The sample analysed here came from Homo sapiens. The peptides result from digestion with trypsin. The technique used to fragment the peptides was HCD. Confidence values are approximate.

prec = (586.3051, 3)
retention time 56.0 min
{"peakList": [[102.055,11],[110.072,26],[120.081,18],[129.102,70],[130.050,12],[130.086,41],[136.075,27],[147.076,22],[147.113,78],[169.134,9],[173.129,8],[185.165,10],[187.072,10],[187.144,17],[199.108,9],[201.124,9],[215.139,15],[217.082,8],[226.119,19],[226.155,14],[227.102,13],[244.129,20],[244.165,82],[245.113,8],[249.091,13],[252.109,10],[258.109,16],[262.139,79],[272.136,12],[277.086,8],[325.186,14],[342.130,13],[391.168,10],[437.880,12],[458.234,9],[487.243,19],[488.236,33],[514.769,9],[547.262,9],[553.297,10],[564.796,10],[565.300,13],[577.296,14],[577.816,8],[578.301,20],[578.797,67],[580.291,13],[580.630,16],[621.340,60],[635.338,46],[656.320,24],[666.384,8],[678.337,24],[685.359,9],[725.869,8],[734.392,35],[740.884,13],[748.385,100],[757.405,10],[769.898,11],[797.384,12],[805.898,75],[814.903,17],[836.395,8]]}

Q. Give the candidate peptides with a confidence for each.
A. {"RDFQPVREQIPEDK": "very high"}

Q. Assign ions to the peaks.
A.
ion	m/z
immonium E	102.06
immonium F	120.08
y1-H2O	129.10
y1-NH3	130.09
y1	147.11
internal PE-CO	199.11
internal QP	226.12
internal PE	227.10
y2-H2O	244.13
y2-NH3	245.11
internal EQ	258.11
y2	262.14
b2	272.14
internal QPV	325.19
internal PED	342.13
y4	488.24
b8 2+	514.77
b4	547.26
b9 2+	578.80
precursor-NH3 3+	580.63
b10 2+	635.34
b12 2+	748.39
b13-NH3 2+	797.38
b13 2+	805.90

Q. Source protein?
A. Plasma membrane calcium-transporting ATPase 3 (ATP2B3, Q16720), residues 556 to 569.

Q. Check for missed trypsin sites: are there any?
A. After R1 and R7; 2 in total.